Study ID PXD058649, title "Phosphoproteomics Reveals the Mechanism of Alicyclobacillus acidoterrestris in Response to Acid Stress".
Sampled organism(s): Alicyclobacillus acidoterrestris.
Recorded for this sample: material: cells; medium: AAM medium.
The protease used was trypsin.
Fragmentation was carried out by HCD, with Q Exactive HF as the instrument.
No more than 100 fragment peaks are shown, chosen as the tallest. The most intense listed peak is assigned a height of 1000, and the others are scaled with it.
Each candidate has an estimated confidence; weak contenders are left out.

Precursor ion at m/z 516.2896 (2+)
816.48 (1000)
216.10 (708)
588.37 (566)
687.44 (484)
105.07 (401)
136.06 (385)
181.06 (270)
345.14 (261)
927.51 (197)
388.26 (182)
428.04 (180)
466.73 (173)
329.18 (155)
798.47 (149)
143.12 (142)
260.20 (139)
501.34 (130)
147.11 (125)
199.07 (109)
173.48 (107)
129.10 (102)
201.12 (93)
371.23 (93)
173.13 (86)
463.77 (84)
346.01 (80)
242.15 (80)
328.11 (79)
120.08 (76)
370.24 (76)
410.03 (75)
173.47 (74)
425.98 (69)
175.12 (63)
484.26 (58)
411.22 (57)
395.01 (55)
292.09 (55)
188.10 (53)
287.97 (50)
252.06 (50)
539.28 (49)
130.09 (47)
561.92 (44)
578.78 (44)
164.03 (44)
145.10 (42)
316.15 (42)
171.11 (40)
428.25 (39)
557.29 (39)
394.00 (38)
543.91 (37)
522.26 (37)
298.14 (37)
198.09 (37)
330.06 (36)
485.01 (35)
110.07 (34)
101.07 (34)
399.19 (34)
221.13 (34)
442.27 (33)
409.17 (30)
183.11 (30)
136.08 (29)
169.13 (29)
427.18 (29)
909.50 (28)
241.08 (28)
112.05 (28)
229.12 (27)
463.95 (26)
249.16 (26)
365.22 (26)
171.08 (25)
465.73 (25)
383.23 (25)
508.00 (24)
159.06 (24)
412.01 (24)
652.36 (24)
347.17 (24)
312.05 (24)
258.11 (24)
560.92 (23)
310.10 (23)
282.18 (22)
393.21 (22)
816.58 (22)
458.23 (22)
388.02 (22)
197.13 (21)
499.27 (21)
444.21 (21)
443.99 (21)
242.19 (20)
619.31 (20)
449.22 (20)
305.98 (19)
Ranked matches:
1. SQEVSIQLK (prob. 0.99)
Chemical formula: C44H78N12O16; Monoisotopic mass: 1030.5659 Da; Error: -1.2 ppm; Share of listed intensity explained: 59%; Backbone bonds with an ion: 7 of 8; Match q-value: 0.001; Protein: Threonine--tRNA ligase (thrS, T0DP03); Residues: 2-10; Taxon: Alicyclobacillus acidoterrestris; Observed mass: 1030.565 Da
Assigned peaks: 101.07: imm(Q), 129.10: y1-H2O, 130.09: y1-NH3, 147.11: y1, 173.13: int SI-CO, 183.11: int SI-H2O, 188.10: a2, 198.09: b2-H2O, 199.07: b2-NH3, 201.12: int SI, 216.10: b2, 229.12: int EV, 242.15: int IQ, 242.19: y2-H2O, 258.11: int QE, 260.20: y2, 298.14: int EVS-H2O, 316.15: int EVS, 328.11: b3-NH3, 329.18: int SIQ, 345.14: b3, 370.24: y3-H2O, 371.23: y3-NH3, 388.26: y3, 427.18: b4-NH3, 428.25: int VSIQ, 442.27: int SIQL, 444.21: b4, 463.77: y8-H2O^2, 501.34: y4, 588.37: y5, 687.44: y6, 798.47: y7-H2O, 816.48: y7, 927.51: y8-NH3